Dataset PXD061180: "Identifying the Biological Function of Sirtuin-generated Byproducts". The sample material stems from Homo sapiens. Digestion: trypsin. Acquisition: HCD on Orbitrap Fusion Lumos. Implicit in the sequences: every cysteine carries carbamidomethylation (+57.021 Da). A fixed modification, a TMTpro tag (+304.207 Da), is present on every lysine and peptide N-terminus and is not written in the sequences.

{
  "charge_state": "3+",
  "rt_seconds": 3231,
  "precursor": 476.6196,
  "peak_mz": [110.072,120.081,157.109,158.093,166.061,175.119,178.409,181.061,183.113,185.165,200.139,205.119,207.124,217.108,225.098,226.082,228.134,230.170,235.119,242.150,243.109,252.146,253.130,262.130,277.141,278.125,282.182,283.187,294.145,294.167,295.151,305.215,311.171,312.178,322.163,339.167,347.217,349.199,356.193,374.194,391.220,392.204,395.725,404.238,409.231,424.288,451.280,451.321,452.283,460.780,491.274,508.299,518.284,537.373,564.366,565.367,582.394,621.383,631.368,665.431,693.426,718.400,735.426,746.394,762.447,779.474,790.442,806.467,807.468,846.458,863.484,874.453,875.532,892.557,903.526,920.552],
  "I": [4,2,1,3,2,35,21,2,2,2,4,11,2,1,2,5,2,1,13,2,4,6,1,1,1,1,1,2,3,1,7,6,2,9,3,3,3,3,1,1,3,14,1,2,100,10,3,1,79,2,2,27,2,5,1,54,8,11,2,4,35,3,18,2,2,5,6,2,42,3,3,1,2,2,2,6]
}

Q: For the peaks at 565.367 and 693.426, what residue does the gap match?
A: The spacing comes out at 128.059. That corresponds to glutamine (Q), residue mass 128.059.

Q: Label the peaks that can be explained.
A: 175.119 [y1 +R]; 312.178 [y2 +H]; 409.231 [y3 +P]; 205.119 [y3++]; 508.299 [y4 +V]; 621.383 [y5 +L]; 735.426 [y6 +N]; 863.484 [y7 +Q]; 452.283 [b1 +F]; 565.367 [b2 +L]; 693.426 [b3 +Q]; 807.468 [b4 +N]; 920.552 [b5 +L]; 157.109 [y1-H2O]; 158.093 [y1-NH3]; 294.167 [y2-H2O]; 295.151 [y2-NH3]; 391.220 [y3-H2O]; 392.204 [y3-NH3]; 491.274 [y4-NH3]; 718.400 [y6-NH3]; 846.458 [y7-NH3]; 790.442 [b4-NH3]; 903.526 [b5-NH3]; 424.288 [a1]; 537.373 [a2]; 665.431 [a3]; 779.474 [a4]; 892.557 [a5]; 200.139 [int(NL-CO)]; 207.124 [int(PH-CO)]; 228.134 [int(NL)]; 235.119 [int(PH)]; 242.150 [int(LQ)]; 243.109 [int(QN)]; 356.193 [int(LQN)]; 110.072 [imm. H]; 120.081 [imm. F]; 305.215 [whole tag]

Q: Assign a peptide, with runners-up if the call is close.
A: FLQNLVPHR
Estimated probability: 99%
Other candidates: none close

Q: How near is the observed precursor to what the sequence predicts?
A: Theory gives m/z 476.6196; the error is then 0.0 ppm.

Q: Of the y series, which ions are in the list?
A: y1, y2, y3, y4, y5, y6 and y7.

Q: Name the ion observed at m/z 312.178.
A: The annotation at m/z 312.178 is y2, which stands for the last 2 residues (HR), charge 1+.